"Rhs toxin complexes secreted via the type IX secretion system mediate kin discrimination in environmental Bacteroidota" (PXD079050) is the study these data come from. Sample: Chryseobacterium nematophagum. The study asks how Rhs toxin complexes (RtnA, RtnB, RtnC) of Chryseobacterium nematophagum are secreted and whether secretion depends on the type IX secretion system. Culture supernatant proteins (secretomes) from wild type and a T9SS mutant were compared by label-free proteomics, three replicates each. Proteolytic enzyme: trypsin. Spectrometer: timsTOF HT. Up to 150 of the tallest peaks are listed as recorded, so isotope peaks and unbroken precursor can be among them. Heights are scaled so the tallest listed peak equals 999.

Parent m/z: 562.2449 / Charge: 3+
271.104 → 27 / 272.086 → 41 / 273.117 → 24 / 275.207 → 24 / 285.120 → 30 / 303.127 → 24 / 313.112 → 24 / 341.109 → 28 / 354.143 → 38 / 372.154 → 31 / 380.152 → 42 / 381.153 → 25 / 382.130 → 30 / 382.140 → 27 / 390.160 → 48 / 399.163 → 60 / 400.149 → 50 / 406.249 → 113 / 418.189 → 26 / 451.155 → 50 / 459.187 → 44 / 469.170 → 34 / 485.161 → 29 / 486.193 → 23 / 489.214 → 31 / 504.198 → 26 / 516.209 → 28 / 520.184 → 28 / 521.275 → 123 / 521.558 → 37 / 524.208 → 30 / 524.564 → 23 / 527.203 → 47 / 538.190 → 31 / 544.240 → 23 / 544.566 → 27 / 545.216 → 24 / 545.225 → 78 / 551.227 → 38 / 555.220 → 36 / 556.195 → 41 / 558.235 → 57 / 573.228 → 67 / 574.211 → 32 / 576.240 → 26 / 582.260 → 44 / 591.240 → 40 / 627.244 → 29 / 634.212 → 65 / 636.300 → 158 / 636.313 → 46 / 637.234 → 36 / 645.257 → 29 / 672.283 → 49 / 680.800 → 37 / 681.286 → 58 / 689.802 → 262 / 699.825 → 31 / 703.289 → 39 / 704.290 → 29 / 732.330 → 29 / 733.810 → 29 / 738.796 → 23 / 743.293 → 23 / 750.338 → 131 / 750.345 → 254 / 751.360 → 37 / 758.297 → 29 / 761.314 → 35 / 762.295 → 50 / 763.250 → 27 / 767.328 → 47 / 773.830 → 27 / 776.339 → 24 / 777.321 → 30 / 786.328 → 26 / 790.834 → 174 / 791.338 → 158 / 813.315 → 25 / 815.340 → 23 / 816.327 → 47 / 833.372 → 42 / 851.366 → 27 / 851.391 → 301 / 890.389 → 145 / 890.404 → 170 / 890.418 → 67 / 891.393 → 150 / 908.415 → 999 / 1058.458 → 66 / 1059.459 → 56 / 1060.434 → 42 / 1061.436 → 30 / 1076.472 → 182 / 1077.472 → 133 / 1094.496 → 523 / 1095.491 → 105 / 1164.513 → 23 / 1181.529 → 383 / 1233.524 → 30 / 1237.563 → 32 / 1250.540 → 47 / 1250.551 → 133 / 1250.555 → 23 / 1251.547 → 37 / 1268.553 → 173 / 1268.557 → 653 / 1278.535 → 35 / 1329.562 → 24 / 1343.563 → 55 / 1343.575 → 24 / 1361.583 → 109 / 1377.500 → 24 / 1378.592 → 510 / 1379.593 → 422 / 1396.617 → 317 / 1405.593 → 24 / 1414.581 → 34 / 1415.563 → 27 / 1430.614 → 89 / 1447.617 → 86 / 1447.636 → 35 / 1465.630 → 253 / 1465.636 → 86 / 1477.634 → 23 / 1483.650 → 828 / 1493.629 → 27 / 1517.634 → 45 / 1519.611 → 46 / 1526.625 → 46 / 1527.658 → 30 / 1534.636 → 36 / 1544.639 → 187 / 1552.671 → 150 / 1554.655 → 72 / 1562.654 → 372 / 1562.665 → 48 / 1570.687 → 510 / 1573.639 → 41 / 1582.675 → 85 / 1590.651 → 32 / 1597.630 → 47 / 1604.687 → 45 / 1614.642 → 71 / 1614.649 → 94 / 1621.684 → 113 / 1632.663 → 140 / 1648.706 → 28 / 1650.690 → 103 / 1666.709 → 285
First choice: NSSQSSWGTNDDMKK (99%)
Modified residues: none
Molecular formula: C67H105N21O28S
Calculated monoisotopic mass: 1683.7159 Da
Bonds covered: 13 of 14
Neutral mass: 1683.713 Da
Order not fixed by the main ion series: none
Explained peaks: b3-H2O at 271.10, b3-NH3 at 272.09, internal-GTN at 273.12, y2 at 275.21, internal-SSQS at 390.16, b4-H2O at 399.16, b4-NH3 at 400.15, y3 at 406.25, b5-H2O at 486.19, y4 at 521.28, b6-H2O at 573.23, b6-NH3 at 574.21, y10-H2O++ at 582.26, b6 at 591.24, y5 at 636.30, y12-H2O++ at 689.80, y6-H2O at 732.33, y13-NH3++ at 733.81, y6 at 750.35, b7 at 777.32, b8-H2O at 816.33, y7 at 851.39, y8-H2O at 890.40, y8-NH3 at 891.39, y8 at 908.42, y9 at 1094.50, y9 13C at 1095.49, y10 at 1181.53, y11-H2O at 1250.55, y11-H2O 13C at 1251.55, y11 at 1268.56, y12 at 1396.62, y13-H2O at 1465.64, y13 at 1483.65, y14-H2O at 1552.67, y14 at 1570.69